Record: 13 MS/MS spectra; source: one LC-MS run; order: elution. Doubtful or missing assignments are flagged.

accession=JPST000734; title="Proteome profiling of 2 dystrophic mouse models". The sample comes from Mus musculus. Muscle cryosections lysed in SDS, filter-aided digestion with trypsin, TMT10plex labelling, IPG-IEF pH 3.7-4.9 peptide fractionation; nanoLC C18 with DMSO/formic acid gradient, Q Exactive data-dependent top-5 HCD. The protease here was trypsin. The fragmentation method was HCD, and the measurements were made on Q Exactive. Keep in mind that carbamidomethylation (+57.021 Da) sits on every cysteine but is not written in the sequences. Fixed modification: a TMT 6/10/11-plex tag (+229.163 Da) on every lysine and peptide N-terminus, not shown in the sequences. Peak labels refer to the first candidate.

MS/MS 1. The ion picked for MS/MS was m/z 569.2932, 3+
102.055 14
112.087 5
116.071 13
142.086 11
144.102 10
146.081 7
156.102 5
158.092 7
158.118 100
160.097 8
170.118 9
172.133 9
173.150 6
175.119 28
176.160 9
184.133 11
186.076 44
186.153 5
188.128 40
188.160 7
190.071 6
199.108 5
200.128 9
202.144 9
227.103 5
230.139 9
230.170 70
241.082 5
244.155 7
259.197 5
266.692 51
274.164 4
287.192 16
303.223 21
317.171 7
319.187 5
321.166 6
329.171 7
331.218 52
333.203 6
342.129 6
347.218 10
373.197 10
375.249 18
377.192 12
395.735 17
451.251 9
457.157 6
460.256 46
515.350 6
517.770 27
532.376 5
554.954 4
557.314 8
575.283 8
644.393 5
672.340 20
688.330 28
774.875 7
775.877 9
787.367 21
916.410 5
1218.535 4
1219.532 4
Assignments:
175.12 y1+
532.38 y2+
266.69 y2++
395.74 y4++
460.26 y5++
517.77 y6++
575.28 y7++
688.33 y9++
331.22 b1+
557.31 b3+
672.34 b4+
787.37 b5+
916.41 b6+
158.09 y1-NH3+
515.35 y2-NH3+
644.39 y3-NH3+
451.25 y5-H2O++
303.22 a1+
342.13 PED internal
457.16 PEDD internal
102.06 Imm-E
112.09 Imm-R-NH3
230.17 intact tag
Candidates, best first:
- TPEDDEEEKR (99%)
Modified residues: only the fixed ones
Molecular formula: C65[13C]8H118N16[15N]2O28
Calculated mass: 1704.8572 Da
Explained intensity: 49%
Protein: Mitochondrial inner membrane m-AAA protease component paraplegin (Spg7, Q3ULF4)
Location: 120-129
Taxon: Mus musculus
Order taken from the database: P2-E3

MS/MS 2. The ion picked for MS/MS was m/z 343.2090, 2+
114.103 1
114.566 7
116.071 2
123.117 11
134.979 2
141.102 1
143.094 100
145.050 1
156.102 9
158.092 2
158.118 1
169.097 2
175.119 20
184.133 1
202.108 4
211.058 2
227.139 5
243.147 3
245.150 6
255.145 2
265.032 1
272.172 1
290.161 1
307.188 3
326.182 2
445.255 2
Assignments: no assignments
Candidates, best first: unknown

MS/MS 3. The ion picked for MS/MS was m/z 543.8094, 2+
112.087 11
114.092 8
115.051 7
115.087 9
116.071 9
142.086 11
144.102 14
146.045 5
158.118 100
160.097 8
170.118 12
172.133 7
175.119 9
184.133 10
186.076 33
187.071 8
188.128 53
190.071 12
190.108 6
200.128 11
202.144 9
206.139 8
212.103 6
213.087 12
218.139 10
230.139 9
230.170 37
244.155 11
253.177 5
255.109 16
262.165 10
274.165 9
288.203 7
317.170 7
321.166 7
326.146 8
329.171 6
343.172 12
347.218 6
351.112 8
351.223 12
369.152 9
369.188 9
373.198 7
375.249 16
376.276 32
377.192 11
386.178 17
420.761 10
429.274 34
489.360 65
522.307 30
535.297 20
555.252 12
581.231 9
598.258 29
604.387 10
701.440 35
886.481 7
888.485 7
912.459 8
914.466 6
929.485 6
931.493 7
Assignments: no assignments
Candidates, best first: no confident match

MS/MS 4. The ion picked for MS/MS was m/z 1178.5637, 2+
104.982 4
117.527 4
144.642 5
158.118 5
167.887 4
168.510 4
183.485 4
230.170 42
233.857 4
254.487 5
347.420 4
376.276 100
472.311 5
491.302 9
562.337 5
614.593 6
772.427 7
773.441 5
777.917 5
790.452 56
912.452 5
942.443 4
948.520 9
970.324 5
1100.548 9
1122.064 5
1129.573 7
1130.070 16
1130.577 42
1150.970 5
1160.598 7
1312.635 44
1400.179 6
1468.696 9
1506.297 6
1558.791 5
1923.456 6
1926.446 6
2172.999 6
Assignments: no assignments
Candidates, best first: unknown

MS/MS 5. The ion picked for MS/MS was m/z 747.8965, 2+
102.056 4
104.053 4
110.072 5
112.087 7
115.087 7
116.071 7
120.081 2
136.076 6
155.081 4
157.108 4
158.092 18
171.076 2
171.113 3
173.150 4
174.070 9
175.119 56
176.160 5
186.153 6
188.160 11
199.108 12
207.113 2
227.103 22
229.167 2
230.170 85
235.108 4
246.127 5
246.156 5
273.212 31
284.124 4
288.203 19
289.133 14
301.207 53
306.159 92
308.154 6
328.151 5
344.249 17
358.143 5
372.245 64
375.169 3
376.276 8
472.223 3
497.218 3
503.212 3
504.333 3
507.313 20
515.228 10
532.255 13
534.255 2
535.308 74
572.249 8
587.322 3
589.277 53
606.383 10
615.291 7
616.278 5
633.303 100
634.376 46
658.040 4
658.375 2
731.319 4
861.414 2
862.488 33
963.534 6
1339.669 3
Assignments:
175.12 y1+
306.16 y2+
532.26 y4+
633.30 y5+
861.41 y7+
301.21 b1+
372.25 b2+
535.31 b3+
634.38 b4+
862.49 b6+
963.53 b7+
157.11 y1-H2O+
158.09 y1-NH3+
289.13 y2-NH3+
515.23 y4-NH3+
615.29 y5-H2O+
616.28 y5-NH3+
308.15 y5-H2O++
589.28 y10-NH3++
273.21 a1+
344.25 a2+
507.31 a3+
606.38 a4+
171.11 TP-CO internal
199.11 TP internal
207.11 AY-CO internal
227.10 PE internal
235.11 AY internal
328.15 TPE internal
358.14 PEM internal
102.06 Imm-E
104.05 Imm-M
112.09 Imm-R-NH3
136.08 Imm-Y
230.17 intact tag
Candidates, best first:
- AAYVLDTPEMR (99%)
Modified residues: only the fixed ones
Molecular formula: C63[13C]4H108N15[15N]O20S
Calculated mass: 1493.7751 Da
Explained intensity: 86%
Order taken from the database: L5-D6, P8-E9

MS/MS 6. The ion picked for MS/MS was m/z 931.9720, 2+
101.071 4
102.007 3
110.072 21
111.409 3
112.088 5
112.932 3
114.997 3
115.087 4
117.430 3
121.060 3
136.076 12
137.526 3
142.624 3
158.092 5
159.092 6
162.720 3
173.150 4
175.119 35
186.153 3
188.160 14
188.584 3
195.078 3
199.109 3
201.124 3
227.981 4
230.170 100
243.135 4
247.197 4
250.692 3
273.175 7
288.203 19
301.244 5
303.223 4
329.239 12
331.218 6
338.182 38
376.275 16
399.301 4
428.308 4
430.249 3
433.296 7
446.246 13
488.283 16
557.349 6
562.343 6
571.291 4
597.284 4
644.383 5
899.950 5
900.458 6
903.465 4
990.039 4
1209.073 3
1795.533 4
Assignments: no assignments
Candidates, best first: unidentified

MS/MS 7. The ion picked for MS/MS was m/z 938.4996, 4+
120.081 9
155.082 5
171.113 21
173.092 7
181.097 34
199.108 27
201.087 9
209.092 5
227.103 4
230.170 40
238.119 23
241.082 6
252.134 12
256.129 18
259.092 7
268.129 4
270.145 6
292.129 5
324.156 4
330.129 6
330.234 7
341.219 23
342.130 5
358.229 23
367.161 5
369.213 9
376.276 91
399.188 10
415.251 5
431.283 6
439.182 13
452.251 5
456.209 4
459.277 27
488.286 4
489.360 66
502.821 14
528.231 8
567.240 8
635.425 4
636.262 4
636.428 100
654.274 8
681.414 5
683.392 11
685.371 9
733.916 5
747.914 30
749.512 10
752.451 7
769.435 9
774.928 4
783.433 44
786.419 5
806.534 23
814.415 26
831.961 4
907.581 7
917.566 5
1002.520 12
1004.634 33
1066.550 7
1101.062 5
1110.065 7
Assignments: no assignments
Candidates, best first: no confident match

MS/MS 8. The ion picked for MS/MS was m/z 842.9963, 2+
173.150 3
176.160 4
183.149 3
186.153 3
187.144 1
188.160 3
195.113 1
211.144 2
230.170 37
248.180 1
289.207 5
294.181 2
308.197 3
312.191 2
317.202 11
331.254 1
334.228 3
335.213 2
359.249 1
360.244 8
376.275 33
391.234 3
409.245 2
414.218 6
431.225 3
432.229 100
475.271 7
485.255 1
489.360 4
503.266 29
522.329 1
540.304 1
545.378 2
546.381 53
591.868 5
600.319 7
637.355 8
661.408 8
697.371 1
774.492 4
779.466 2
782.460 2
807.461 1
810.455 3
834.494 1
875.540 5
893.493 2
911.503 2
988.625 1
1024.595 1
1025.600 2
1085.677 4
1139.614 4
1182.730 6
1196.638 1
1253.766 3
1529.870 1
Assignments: no assignments
Candidates, best first: no confident match

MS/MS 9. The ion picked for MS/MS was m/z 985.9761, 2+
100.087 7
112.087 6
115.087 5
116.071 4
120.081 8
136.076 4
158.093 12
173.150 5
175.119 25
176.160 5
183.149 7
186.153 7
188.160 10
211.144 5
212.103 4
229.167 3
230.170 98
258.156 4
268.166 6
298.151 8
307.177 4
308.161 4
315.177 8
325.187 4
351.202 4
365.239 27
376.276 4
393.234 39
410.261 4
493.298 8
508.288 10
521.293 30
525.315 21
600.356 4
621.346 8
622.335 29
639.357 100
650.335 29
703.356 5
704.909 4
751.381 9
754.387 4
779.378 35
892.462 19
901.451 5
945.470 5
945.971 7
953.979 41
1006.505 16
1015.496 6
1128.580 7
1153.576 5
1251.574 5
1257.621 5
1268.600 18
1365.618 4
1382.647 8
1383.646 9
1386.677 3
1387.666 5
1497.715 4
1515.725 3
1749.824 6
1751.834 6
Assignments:
175.12 y1+
703.36 y6+
393.23 b1+
521.29 b2+
650.34 b3+
779.38 b4+
892.46 b5+
1006.51 b6+
1153.58 b7+
1268.60 b8+
1382.65 b9+
158.09 y1-NH3+
258.16 y2-CH4SO+
315.18 y3-CH4SO+
525.32 y5-CH4SO+
639.36 y6-CH4SO+
754.39 y7-CH4SO+
901.45 y8-CH4SO+
1015.50 y9-CH4SO+
1128.58 y10-CH4SO+
1257.62 y11-CH4SO+
1251.57 b8-NH3+
1365.62 b9-NH3+
365.24 a1+
493.30 a2+
622.34 a3+
751.38 a4+
953.98 precursor-CH4SO++
183.15 PL-CO internal
211.14 PL internal
212.10 NP internal
268.17 PLG internal
325.19 NPL internal
112.09 Imm-R-NH3
120.08 Imm-F
136.08 Imm-Y
230.17 intact tag
1383.65 b9+ isotope
Candidates, best first:
- YQEELNFDNPLGM[Oxidation]R (99%)
Modified residues: oxidation on M13
Molecular formula: C83[13C]4H132N21[15N]O28S
Calculated mass: 1969.9407 Da
Explained intensity: 83%
Protein: Ubiquitin carboxyl-terminal hydrolase 15 (Usp15, Q8R5H1)
Location: 322-335
Taxon: Mus musculus
Order taken from the database: P10-M13

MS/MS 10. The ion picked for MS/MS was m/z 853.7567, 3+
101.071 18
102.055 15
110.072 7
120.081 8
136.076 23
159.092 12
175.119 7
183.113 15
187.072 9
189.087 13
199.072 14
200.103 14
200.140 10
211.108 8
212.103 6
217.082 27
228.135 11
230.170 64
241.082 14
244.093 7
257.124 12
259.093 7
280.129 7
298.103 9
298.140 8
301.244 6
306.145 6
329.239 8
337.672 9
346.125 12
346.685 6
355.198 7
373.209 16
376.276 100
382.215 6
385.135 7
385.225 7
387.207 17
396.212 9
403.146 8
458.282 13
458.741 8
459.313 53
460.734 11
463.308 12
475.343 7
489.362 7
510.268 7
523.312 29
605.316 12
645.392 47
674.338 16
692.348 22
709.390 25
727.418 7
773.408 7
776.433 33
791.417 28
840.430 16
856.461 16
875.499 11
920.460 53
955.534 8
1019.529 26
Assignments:
376.28 y1+
523.31 y2+
709.39 y3+
355.20 y3++
840.43 y4+
329.24 b1+
458.28 b2+
605.32 b3+
692.35 b4+
791.42 b5+
920.46 b6+
1019.53 b7+
459.31 y2-CH4SO+
645.39 y3-CH4SO+
346.69 y3-NH3++
776.43 y4-CH4SO+
875.50 y5-CH4SO+
674.34 b4-H2O+
727.42 b5-CH4SO+
773.41 b5-H2O+
856.46 b6-CH4SO+
955.53 b7-CH4SO+
301.24 a1+
257.12 GAQ internal
346.13 SEE internal
403.15 SEEG internal
101.07 Imm-Q
102.06 Imm-E
159.09 Imm-W
230.17 intact tag
Candidates, best first:
- VEM[Oxidation]SVEVSEEGAQVMWM[Oxidation]K (99%)
Modified residues: oxidation on M3 and oxidation on M17
Molecular formula: C104[13C]8H181N23[15N]2O36S3
Calculated mass: 2558.2472 Da
Explained intensity: 66%
Protein: Myosin-binding protein C, fast-type (Mybpc2, Q5XKE0)
Location: 358-375
Taxon: Mus musculus
Order taken from the database: S8-V14

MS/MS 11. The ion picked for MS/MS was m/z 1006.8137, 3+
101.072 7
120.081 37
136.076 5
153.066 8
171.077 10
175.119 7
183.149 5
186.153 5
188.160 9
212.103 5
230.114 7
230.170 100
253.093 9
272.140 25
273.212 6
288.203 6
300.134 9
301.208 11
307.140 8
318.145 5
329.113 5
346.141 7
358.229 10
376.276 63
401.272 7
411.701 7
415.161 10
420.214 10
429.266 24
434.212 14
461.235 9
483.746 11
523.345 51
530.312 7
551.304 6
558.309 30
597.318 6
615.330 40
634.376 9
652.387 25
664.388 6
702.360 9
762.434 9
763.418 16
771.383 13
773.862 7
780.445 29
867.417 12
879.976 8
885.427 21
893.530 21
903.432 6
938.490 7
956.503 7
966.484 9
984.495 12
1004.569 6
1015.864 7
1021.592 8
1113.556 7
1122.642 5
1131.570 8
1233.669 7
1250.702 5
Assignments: no assignments
Candidates, best first: unassigned

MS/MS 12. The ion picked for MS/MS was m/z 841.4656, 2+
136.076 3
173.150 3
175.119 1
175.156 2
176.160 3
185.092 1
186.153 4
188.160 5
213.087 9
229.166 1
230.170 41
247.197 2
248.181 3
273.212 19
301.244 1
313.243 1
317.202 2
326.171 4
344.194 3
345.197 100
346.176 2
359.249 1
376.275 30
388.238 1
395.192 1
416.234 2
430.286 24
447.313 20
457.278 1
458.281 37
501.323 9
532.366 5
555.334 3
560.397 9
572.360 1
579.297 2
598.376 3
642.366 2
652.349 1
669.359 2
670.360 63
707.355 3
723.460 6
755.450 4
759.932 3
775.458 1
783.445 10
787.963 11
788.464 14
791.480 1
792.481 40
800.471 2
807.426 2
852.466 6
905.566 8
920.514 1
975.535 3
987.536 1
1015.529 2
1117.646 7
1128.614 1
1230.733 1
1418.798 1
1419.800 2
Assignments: no assignments
Candidates, best first: not identified

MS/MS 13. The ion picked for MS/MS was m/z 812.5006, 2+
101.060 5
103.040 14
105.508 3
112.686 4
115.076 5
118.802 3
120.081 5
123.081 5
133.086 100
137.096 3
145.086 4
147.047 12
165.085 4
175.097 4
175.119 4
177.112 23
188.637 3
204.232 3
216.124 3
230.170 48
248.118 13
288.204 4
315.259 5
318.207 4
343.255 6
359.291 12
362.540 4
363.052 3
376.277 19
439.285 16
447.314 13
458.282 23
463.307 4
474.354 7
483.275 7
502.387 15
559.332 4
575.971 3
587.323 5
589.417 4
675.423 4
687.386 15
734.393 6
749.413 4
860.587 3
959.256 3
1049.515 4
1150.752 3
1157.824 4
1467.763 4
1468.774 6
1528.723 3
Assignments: no assignments
Candidates, best first: unidentified